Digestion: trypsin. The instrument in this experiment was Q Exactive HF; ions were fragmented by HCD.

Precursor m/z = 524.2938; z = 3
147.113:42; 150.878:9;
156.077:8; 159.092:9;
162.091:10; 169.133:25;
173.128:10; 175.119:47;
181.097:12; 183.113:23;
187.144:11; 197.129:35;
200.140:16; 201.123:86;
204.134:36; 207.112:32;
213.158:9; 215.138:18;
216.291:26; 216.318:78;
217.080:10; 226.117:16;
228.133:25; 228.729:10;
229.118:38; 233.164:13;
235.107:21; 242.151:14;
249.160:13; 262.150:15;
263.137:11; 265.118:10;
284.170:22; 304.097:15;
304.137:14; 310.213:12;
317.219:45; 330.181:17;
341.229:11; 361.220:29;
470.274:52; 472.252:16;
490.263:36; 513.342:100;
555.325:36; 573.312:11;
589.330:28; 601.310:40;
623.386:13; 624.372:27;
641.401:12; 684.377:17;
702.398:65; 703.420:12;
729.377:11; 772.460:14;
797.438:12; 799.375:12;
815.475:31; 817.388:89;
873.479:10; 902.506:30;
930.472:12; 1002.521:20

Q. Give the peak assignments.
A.
147.113	y1
204.134	y2
310.213	internal PVL
317.219	y3
341.229	b3
470.274	b4
513.342	y5
601.310	b5
624.372	y6-NH3
641.401	y6
684.377	b12++
799.375	b7-H2O
817.388	b7
930.472	b8

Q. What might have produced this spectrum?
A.
1. RIAEMTDLQPVLGK (confidence 99%)

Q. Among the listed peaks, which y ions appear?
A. y1, y2, y3, y5 and y6.